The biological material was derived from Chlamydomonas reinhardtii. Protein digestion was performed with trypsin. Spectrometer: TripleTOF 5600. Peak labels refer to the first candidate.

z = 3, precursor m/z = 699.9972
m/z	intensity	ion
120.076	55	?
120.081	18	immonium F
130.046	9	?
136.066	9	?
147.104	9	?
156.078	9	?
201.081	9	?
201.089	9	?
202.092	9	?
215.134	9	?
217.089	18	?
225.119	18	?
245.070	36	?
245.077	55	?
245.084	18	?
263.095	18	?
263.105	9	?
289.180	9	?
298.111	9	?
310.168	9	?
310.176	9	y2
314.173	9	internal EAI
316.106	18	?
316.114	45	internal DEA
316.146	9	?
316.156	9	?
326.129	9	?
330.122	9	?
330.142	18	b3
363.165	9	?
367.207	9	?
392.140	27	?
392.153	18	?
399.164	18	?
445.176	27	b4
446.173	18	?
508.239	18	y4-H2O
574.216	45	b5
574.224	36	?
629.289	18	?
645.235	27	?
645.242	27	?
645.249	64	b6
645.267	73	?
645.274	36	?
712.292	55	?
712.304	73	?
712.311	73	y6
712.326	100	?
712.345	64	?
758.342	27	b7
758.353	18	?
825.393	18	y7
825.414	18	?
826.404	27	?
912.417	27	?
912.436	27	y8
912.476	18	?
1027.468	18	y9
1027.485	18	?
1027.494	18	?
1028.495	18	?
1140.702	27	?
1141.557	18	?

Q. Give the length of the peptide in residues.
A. A total of 19 residues.

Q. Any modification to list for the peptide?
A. Yes. Mods: cyclisation to pyroglutamate on the N-terminus.

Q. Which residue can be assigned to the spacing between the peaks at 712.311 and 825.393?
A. The peaks are 113.082 apart, matching leucine or isoleucine (L/I) with residue mass 113.084.

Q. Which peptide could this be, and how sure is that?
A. [-17.0265]-QAFDEAIAELDSLGEESYK (confident)

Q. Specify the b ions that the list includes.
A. b3, b4, b5, b6 and b7.

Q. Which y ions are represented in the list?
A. y2, y6, y7, y8 and y9.